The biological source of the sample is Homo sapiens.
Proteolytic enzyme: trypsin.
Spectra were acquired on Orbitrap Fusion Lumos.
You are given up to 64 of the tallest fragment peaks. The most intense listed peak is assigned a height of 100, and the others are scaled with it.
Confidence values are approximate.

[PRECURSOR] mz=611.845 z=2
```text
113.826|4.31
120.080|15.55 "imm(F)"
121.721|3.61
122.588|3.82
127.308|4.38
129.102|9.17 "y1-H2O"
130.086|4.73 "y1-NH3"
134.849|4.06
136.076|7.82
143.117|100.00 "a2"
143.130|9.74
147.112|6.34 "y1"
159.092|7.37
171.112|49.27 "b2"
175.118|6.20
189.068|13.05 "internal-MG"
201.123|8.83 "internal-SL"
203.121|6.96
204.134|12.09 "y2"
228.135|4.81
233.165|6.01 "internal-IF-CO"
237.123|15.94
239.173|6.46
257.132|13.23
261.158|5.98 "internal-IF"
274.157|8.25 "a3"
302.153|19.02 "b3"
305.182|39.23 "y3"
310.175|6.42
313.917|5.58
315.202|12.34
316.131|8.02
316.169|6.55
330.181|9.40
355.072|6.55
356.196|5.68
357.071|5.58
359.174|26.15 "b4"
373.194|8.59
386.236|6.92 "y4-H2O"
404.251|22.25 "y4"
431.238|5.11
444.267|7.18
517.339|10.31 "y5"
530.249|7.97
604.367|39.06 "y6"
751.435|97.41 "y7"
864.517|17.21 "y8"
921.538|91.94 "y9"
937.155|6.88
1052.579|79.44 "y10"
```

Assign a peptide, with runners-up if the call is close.
AVMGIFSLVTGK (0.99)

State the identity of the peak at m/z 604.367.
The peak at m/z 604.367 is assigned to y6, which represents the last 6 residues (SLVTGK), charge 1+.

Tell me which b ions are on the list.
b2, b3 and b4.

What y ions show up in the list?
y1, y2, y3, y4, y5, y6, y7, y8, y9 and y10.